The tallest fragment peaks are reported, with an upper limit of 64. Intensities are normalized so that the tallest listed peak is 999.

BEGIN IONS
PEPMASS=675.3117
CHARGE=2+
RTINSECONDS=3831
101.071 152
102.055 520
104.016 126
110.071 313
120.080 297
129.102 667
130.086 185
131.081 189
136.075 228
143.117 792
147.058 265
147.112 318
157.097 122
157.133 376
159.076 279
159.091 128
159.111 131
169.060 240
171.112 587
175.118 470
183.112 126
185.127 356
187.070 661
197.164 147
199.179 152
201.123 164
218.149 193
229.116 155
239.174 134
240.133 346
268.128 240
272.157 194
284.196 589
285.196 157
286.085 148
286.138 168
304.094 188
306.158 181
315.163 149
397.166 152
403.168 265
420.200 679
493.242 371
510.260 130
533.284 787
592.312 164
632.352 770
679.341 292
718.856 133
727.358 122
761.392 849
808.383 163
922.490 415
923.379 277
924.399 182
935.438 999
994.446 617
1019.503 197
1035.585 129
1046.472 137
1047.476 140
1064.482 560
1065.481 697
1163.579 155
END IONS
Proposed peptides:
1. EGVEC(+71.04)EVINMR, probability 99%
Modified residues: propionamide on C5
Formula: C54H92N16O20S2
Calculated mass: 1348.6115 Da
Mass error: -2.0 ppm
Cleavages seen: 9 of 10
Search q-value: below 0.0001
Species: Homo sapiens
Measured neutral mass: 1348.609 Da
Stretches of unproven order: E1-G2
Marked peaks:
mz,ion
102.055,a1
129.102,int GV-CO
157.097,int GV
159.076,a2
169.060,b2-H2O
175.118,y1
187.070,b2
201.123,int VE-CO
229.116,int VE
268.128,b3-H2O
286.085,int EC(+71.04)-H2O
286.138,b3
304.094,int EC(+71.04)
306.158,y2
397.166,b4-H2O
420.200,y3
533.284,y4
632.352,y5
761.392,y6
935.438,y7
1046.472,y8-H2O
1047.476,y8-H2O iso1
1064.482,y8
Further peaks fit a co-eluting peptide: GILAADESVGSMAK [z=2] - y1 147.112, b2 171.112, y2 218.149, b3 284.196, y5 493.242, y6 592.312, y7 679.341, y8 808.383, y10 994.446, y11 1065.481

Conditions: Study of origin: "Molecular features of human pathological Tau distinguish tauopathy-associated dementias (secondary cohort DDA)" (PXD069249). The sample was obtained from Homo sapiens. The peptides result from digestion with trypsin. MS/MS on Q Exactive HF, fragmentation by HCD.